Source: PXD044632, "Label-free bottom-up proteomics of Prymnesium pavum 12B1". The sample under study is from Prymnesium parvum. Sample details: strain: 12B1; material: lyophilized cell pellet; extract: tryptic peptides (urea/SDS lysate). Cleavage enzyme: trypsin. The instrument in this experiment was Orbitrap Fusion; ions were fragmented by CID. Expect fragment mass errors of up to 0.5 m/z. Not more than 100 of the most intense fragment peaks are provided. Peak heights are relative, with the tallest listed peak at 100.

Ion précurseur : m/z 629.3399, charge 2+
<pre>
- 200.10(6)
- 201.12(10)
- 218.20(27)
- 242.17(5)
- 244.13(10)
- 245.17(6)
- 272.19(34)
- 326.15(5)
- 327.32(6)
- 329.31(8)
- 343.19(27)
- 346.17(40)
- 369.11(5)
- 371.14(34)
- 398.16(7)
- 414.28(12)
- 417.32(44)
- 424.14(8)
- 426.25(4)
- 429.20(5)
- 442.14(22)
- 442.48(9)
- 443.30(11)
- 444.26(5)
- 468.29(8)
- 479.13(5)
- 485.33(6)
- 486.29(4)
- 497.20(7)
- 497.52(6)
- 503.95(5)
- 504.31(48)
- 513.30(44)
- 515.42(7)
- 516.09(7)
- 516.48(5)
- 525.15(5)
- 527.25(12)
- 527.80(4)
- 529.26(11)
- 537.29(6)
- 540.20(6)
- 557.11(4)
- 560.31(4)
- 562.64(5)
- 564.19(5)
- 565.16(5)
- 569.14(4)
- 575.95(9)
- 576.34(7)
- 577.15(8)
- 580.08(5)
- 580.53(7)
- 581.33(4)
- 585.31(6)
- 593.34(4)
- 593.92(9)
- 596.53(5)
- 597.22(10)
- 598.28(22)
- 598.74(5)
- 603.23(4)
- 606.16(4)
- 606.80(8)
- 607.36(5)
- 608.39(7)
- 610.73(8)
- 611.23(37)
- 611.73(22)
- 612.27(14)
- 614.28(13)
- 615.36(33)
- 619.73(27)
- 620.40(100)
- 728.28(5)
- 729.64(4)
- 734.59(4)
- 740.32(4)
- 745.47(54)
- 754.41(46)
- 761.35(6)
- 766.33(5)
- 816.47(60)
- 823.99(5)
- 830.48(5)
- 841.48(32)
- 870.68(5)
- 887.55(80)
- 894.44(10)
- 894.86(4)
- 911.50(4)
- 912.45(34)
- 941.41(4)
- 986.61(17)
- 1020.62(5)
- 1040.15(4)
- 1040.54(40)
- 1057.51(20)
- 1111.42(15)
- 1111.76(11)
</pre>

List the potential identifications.
AEAVAALQSAQAK (99%)

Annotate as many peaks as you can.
{"b2": 201.12, "y2": 218.20, "a3": 244.13, "b3": 272.19, "a4": 343.19, "y3": 346.17, "b4": 371.14, "a5": 414.28, "y4": 417.32, "b5-H2O": 424.14, "b5": 442.14, "y5": 504.31, "b6": 513.30, "y11++": 529.26, "y12++": 593.92, "b7-H2O": 608.39, "y6-H2O": 614.28, "y6-NH3": 615.36, "p-H2O++": 620.40, "y7": 745.47, "b8": 754.41, "y8": 816.47, "b9": 841.48, "y9": 887.55, "b10-H2O": 894.44, "b10": 912.45, "y10": 986.61, "b11": 1040.54, "y11": 1057.51}

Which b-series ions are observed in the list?
b2, b3, b4, b5, b6, b8, b9, b10 and b11.

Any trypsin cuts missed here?
The peptide contains none.

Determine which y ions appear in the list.
y2, y3, y4, y5, y7, y8, y9, y10, y11 and y12.